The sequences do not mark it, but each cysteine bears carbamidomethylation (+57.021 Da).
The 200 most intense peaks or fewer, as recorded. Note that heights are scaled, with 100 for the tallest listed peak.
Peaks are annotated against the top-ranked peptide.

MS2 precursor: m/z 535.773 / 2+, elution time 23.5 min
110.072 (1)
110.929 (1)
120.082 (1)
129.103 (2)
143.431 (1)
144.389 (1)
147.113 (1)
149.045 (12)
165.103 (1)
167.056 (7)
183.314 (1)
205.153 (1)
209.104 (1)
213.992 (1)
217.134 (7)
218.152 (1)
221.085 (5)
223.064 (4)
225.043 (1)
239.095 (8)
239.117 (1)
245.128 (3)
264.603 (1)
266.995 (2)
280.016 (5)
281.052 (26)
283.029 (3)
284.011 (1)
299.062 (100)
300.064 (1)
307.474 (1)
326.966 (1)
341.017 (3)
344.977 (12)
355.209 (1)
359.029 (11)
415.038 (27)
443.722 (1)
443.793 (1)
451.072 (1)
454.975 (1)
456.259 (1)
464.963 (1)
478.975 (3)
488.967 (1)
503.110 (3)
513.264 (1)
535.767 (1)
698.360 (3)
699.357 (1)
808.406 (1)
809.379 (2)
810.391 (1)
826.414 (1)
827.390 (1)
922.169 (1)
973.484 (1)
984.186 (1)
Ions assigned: 217.134: a(2); 245.128: b(2); 698.360: y(6); 129.103: y(1)-H2O; 809.379: y(7)-NH3; 973.484: y(8); 110.072: imm H; 826.414: y(7); 808.406: y(7)-H2O; 699.357: y(6) isotope; 355.209: y(3); 456.259: y(4); 147.113: y(1); 218.152: y(2); 120.082: imm F
ID: PFQNQTHAK
Match confidence: fairly high
Modifications: none; Molecular formula: C47H71N15O14; Monoisotopic mass: 1069.5305 Da; Intensity explained: 10%; Cleavages seen: 7 of 8; Precursor neutral mass: 1069.531 Da; Order taken from the database: N4-Q5

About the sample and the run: Sampled organism(s): Homo sapiens. The enzyme used for digestion was trypsin. The technique used to fragment the peptides was HCD.